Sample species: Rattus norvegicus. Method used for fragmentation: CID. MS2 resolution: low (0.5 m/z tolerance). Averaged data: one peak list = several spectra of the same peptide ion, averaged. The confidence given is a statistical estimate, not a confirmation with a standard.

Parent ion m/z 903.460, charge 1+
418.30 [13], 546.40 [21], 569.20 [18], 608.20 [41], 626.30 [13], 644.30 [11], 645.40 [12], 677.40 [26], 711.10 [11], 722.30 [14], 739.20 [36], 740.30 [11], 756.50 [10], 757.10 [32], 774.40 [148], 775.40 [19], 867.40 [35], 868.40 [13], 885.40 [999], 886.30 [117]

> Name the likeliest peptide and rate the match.
EPMQTGIK 99%

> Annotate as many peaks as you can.
parent-H2O	885.40
y7	774.40
y6	677.40
y5	546.40
y7 iso1	775.40

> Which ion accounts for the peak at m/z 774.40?
That peak, m/z 774.40, is y7: the last 7 residues (PMQTGIK), charge 1+.

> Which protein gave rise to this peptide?
ATP synthase F(1) complex subunit alpha, mitochondrial (Atp5f1a, P15999), residues 187 to 194.